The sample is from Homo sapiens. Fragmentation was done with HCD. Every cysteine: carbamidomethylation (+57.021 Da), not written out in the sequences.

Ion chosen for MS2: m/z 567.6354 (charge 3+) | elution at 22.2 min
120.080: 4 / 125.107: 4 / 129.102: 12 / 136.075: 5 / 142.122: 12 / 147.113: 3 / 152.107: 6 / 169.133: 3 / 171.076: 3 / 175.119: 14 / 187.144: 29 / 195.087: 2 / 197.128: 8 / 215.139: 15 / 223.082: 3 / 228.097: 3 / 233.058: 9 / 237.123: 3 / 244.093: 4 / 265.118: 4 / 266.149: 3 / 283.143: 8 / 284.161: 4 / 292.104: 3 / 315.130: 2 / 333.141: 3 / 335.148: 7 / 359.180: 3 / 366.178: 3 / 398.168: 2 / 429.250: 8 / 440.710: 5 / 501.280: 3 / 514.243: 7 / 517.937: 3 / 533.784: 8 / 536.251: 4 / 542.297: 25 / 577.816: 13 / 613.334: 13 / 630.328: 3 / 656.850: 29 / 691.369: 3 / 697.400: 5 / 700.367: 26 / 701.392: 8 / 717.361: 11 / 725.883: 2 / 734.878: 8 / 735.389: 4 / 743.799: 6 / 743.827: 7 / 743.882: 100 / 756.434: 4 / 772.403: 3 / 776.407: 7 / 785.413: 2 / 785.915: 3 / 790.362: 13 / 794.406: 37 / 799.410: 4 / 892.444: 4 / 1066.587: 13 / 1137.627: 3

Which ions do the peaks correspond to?
* 175.119 = y1+ +R
* 701.392 = y6+
* 429.250 = y7++ +R
* 542.297 = y9++ +PQ[Deamidated]
* 577.816 = y10++ +A
* 613.334 = y11++ +A
* 656.850 = y12++ +S
* 700.367 = y13++ +S
* 743.882 = y14++ +S
* 794.406 = y15++ +T
* 215.139 = b2+ +LT
* 533.784 = y9-NH3++
* 734.878 = y14-H2O++
* 197.128 = b2-H2O+
* 284.161 = b3-H2O+
* 187.144 = a2+
* 333.141 = internal SSSA

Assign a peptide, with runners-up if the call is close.
#1 LTSSSAAPQ[Deamidated]RPISTQR - 99%

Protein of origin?
Microtubule-associated protein RP/EB family member 1 (MAPRE1, Q15691), residues 153 to 168.